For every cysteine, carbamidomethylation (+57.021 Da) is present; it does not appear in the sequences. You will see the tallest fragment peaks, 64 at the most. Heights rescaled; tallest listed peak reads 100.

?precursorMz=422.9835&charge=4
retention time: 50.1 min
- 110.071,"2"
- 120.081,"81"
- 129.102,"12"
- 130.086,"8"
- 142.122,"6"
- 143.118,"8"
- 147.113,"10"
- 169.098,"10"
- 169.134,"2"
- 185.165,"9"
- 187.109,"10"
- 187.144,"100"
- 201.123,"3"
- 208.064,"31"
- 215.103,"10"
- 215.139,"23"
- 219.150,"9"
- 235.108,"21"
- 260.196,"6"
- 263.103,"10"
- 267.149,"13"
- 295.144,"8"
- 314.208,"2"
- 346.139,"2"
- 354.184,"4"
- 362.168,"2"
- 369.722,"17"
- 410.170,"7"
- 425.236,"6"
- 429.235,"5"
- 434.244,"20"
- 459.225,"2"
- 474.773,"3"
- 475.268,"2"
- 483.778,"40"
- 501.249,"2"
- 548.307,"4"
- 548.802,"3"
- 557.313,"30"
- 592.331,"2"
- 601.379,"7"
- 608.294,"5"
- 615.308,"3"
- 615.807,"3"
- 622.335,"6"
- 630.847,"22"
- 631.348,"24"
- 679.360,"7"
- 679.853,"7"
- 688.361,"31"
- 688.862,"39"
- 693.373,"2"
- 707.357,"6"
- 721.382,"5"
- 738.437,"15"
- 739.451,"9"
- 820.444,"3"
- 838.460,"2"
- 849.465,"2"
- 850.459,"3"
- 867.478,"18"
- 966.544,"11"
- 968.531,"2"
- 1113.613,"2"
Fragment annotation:
* 110.071 = imm. H
* 120.081 = imm. F
* 129.102 = y1-H2O
* 130.086 = y1-NH3
* 147.113 = y1
* 187.109 = int VD-CO
* 187.144 = a2
* 215.103 = int VD
* 215.139 = b2
* 235.108 = int DF-CO
* 260.196 = y2
* 263.103 = int DF
* 267.149 = int FF-CO
* 295.144 = int FF
* 314.208 = b3
* 369.722 = y6++
* 410.170 = int DFF
* 425.236 = y7-H2O++
* 429.235 = b4
* 434.244 = y7++
* 474.773 = y8-H2O++
* 475.268 = y8-NH3++
* 483.778 = y8++
* 548.307 = y9-H2O++
* 548.802 = y9-NH3++
* 557.313 = y9++
* 601.379 = y5
* 622.335 = y10-NH3++
* 630.847 = y10++
* 631.348 = y10++ isotope
* 679.360 = y11-H2O++
* 679.853 = y11-NH3++
* 688.361 = y11++
* 688.862 = y11++ isotope
* 738.437 = y6
* 849.465 = y7-H2O
* 850.459 = y7-NH3
* 867.478 = y7
* 966.544 = y8
* 1113.613 = y9
Top hit: TLVDFFVEHRGQLK (0.99)
PTMs: none | Formula: C78H121N21O21 | Error: +0.2 ppm | Share of listed intensity explained: 83% | Protein match: Alpha-N-acetylneuraminate alpha-2,8-sialyltransferase ST8SIA3 (ST8SIA3, O43173) | Location: 259-272

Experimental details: Derived from Homo sapiens. Peptides were generated by digestion with trypsin. Which fragmentation method? HCD.